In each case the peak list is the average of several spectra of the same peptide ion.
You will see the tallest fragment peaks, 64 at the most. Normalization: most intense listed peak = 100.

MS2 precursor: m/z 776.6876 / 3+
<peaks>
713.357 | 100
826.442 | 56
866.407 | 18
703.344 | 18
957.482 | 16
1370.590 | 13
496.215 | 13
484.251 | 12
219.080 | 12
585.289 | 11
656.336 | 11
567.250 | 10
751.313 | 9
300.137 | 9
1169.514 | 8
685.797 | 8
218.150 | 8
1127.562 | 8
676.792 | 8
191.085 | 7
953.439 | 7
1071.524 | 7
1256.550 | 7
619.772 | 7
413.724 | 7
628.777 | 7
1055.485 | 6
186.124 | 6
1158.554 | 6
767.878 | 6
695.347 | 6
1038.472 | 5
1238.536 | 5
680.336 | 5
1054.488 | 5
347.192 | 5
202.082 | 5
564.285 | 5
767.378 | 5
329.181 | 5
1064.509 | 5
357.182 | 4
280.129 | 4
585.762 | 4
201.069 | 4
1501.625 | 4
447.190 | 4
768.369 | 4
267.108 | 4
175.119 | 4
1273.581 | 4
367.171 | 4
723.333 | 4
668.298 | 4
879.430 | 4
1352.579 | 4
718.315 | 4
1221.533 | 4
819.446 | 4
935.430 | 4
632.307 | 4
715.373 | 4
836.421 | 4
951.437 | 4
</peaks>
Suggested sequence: MSVEK(cm)AYSTDSNMLGATHEAK
Conf.: 99%
Formula: C96H154N26O37S2; Backbone bonds with an ion: 12 of 20; Protein match: Argininosuccinate synthase (argG, P0A6E4); Taxon: Escherichia coli; Residues the ladder does not order: M1-S2, V3-E4, K5-T9, A16-T17, A20-K21
Explained peaks: 218.150 [y2 +AK] | 347.192 [y3 +E] | 484.251 [y4 +H] | 656.336 [y6 +AT] | 713.357 [y7 +G] | 357.182 [y7++] | 826.442 [y8 +L] | 413.724 [y8++] | 957.482 [y9 +M] | 1071.524 [y10 +N] | 1158.554 [y11 +S] | 1273.581 [y12 +D] | 219.080 [b2 +MS] | 447.190 [b4 +VE] | 329.181 [y3-H2O] | 695.347 [y7-H2O] | 1256.550 [y12-NH3] | 628.777 [y12-NH3++] | 201.069 [b2-H2O] | 300.137 [b3-H2O] | 191.085 [a2] | 202.082 [int SN] | 267.108 [int HE] | 367.171 [int GATH]

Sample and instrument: Sample source (organism): Escherichia coli. MS2 fragmentation method: HCD.